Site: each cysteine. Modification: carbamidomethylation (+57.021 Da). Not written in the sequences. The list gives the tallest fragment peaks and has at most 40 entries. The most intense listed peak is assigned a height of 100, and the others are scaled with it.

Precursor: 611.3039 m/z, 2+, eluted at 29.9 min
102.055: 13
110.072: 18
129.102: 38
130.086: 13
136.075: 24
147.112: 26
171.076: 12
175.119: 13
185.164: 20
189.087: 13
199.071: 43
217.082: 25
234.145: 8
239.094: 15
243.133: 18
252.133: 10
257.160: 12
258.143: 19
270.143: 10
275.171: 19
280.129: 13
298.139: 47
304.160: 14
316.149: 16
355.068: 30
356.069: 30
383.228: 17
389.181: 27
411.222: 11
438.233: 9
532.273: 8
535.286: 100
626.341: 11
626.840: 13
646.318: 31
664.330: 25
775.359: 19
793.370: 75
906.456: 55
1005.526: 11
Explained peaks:
147.112  y1
275.171  y2
438.233  y3
535.286  y4
664.330  y5
793.370  y6
906.456  y7
1005.526  y8
217.082  b2
316.149  b3
129.102  y1-H2O
130.086  y1-NH3
257.160  y2-H2O
258.143  y2-NH3
646.318  y5-H2O
775.359  y6-H2O
199.071  b2-H2O
298.139  b3-H2O
411.222  b4-H2O
102.055  a1
189.087  a2
243.133  IE internal
389.181  PYQ internal
136.075  imm. Y
Rank 1: ESVIEEPYQK, 99%
Molecular formula: C54H84N12O20; Theoretical neutral mass: 1220.5925 Da; Intensity explained: 74%; Precursor neutral mass: 1220.593 Da; Residues the ladder does not order: E1-S2

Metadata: organism=Homo sapiens. Digest: trypsin. MS2 fragmentation method: HCD.